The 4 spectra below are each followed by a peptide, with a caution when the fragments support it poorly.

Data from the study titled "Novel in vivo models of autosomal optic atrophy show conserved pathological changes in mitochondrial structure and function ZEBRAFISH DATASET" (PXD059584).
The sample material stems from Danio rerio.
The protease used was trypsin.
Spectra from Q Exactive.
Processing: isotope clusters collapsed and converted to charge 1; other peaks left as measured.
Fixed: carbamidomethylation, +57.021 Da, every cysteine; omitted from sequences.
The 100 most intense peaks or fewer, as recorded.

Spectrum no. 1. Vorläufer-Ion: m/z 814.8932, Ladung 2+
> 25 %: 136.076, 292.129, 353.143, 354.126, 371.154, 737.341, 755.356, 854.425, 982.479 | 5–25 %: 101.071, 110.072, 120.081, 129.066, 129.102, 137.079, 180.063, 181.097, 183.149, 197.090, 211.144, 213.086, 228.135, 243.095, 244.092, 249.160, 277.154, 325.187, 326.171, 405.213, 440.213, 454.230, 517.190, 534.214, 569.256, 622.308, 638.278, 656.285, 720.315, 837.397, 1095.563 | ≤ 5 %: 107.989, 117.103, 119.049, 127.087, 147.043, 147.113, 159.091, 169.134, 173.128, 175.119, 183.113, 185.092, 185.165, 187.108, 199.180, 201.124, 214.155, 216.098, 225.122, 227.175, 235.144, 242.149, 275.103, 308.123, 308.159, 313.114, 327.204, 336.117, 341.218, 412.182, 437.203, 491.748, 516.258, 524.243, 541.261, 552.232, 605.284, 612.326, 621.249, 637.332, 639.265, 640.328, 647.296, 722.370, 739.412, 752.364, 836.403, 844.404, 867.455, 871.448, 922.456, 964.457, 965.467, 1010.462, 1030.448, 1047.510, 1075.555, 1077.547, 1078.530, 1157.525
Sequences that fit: unidentified

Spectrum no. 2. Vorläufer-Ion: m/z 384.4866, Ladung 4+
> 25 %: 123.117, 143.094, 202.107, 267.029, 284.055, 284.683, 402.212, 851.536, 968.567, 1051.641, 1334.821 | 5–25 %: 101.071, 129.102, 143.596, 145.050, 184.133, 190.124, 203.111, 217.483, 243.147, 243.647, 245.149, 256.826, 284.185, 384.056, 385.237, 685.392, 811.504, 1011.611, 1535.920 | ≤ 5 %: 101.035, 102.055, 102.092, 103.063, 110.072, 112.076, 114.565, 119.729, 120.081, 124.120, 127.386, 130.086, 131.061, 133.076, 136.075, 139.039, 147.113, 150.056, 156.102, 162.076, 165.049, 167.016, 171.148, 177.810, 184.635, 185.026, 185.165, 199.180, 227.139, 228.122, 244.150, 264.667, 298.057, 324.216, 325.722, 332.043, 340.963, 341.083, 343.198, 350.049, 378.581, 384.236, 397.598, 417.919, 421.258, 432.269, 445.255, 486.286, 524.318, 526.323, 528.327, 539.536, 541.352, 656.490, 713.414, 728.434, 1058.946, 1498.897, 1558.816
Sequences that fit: no reliable match

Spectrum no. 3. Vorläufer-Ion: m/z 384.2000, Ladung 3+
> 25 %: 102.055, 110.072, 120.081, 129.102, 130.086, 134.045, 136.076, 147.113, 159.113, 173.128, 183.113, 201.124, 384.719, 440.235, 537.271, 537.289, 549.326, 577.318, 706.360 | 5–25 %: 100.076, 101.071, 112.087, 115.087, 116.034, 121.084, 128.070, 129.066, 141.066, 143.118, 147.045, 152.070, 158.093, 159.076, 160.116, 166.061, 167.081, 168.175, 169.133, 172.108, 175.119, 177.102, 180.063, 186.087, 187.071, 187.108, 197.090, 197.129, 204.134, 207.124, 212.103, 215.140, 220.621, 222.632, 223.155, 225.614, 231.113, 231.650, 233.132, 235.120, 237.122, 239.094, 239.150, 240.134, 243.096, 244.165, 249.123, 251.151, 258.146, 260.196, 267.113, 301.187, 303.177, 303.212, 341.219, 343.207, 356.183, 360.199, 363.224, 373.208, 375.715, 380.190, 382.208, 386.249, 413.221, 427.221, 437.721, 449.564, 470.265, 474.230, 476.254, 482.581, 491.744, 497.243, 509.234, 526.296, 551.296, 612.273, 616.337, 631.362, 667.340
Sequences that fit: unassigned

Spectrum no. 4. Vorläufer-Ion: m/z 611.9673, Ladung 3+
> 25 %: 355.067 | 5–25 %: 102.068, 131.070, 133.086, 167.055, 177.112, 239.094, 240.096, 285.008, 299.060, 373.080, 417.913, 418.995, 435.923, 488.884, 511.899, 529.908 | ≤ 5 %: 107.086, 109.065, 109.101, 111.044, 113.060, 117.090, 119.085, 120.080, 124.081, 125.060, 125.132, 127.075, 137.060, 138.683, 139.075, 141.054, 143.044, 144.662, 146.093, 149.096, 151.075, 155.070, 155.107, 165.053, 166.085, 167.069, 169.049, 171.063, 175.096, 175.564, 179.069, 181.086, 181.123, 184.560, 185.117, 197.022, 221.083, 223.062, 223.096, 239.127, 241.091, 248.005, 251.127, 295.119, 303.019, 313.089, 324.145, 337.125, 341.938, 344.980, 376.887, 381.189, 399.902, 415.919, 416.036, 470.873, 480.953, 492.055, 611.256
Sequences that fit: unknown